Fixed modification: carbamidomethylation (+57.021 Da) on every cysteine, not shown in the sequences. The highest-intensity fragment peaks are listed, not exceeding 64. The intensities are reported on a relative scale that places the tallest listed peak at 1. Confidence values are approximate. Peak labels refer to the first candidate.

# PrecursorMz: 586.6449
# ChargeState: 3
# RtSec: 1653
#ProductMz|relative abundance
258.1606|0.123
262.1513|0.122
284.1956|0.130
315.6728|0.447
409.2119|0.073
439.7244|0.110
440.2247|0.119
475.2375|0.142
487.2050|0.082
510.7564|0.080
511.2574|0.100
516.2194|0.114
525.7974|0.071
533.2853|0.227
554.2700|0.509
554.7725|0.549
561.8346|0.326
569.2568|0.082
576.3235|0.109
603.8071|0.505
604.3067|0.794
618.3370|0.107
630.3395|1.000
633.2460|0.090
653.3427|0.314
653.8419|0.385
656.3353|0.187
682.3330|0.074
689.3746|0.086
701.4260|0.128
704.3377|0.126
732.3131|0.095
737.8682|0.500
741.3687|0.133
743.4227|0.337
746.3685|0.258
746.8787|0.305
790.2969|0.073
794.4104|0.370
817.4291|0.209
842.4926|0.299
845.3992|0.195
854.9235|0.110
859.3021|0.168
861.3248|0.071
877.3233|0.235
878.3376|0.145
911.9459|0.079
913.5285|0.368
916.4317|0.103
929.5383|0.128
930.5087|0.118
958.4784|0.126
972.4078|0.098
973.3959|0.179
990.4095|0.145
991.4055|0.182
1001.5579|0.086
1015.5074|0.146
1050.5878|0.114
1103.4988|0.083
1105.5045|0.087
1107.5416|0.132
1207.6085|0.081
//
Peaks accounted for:
m/z 284.1956: b3
m/z 315.6728: y6²⁺
m/z 525.7974: y10²⁺
m/z 533.2853: y5
m/z 576.3235: y11²⁺
m/z 630.3395: y6
m/z 656.3353: y12²⁺
m/z 737.8682: y13²⁺
m/z 743.4227: y7
m/z 794.4104: y14²⁺
m/z 842.4926: y8
m/z 845.3992: b7
m/z 913.5285: y9
m/z 916.4317: b8
m/z 1015.5074: b9
m/z 1050.5878: y10
Interpretation: GLLYCTHAVLPGMVAR
Match probability: 99%
Mods: only the fixed ones; Chemical formula: C78H128N22O20S2; Calculated mass: 1756.9117 Da; Cleavages seen: 10 of 15; Measured neutral mass: 1756.913 Da

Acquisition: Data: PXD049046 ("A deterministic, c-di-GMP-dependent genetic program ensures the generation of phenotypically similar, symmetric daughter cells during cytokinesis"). Material from Myxococcus xanthus was analysed. Digestion was done with trypsin. Instrument = Orbitrap Exploris 480; fragmentation = HCD.